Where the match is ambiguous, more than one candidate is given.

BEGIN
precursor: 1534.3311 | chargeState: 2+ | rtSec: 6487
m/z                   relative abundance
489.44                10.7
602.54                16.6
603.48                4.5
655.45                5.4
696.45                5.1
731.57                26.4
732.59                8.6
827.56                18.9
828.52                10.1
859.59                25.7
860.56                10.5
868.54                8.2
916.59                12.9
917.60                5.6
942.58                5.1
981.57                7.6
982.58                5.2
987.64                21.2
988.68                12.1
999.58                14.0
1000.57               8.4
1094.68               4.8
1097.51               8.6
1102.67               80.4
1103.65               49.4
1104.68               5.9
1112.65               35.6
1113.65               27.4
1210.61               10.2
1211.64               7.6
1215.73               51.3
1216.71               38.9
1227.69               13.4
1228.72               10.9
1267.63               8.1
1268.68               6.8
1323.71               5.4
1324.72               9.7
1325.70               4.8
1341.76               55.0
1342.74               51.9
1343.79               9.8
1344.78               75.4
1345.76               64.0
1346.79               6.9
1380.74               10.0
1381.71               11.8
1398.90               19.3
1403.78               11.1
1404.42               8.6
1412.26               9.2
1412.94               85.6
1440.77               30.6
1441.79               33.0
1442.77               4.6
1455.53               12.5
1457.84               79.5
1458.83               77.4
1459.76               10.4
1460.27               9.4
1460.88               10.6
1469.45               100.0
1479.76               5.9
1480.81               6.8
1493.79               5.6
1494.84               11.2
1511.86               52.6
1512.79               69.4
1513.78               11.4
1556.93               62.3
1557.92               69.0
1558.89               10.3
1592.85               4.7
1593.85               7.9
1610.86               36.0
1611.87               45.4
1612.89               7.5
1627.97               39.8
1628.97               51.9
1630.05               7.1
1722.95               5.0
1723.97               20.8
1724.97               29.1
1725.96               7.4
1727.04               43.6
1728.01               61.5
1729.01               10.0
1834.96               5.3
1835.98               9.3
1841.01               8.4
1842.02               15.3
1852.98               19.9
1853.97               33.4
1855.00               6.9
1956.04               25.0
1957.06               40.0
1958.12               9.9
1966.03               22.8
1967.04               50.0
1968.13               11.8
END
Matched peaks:
655.45 → y_6
827.56 → y_8
942.58 → y_9
999.58 → y_10
1112.65 → y_11
1227.69 → y_12
1341.76 → y_13
1440.77 → y_14
1511.86 → y_15
1610.86 → y_16
1723.97 → y_17
1852.98 → y_18
1966.03 → y_19
489.44 → b_2
602.54 → b_3
731.57 → b_4
859.59 → b_5
916.59 → b_6
987.64 → b_7
1102.67 → b_8
1215.73 → b_9
1344.78 → b_10
1457.84 → b_11
1556.93 → b_12
1627.97 → b_13
1727.04 → b_14
1841.01 → b_15
1956.04 → b_16
1412.26 → b_25^2+
981.57 → y_10-H2O
1094.68 → y_11-H2O
1210.61 → y_12-NH3
1323.71 → y_13-H2O
1324.72 → y_13-NH3
1493.79 → y_15-H2O
1494.84 → y_15-NH3
1592.85 → y_16-H2O
1593.85 → y_16-NH3
1834.96 → y_18-H2O
1835.98 → y_18-NH3
603.48 → b_3 iso1
732.59 → b_4 iso1
828.52 → y_8 iso1
860.56 → b_5 iso1
917.60 → b_6 iso1
982.58 → y_10-H2O iso1
988.68 → b_7 iso1
1000.57 → y_10 iso1
1103.65 → b_8 iso1
1113.65 → y_11 iso1
1211.64 → y_12-NH3 iso1
1216.71 → b_9 iso1
1228.72 → y_12 iso1
1325.70 → y_13-NH3 iso1
1342.74 → y_13 iso1
1345.76 → b_10 iso1
1441.79 → y_14 iso1
1458.83 → b_11 iso1
1557.92 → b_12 iso1
Leading candidate: [+304.2071]-ALLEQGADIEIVAVNDLGDTATTAHLL
Match confidence: very strong
Mods: a TMTpro tag on the N-terminus
Formula: C128[13C]7H224N32[15N]2O46
Error: +2.2 ppm
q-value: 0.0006
Neutral mass: 3066.648 Da
Peptide ends: one end was not made by the enzyme
Stretches of unproven order: A1-L2, T20-A21, T22-H25

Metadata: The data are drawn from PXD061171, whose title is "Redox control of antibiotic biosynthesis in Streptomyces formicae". Origin (species): Streptomyces formicae. The sample: material: whole-cell biomass; medium: SFM agar; time: 5 days growth. Proteins were proteolysed with trypsin. Instrument used: Orbitrap Eclipse. Fragmentation used: CID. Fragment m/z values are accurate only to about 0.5.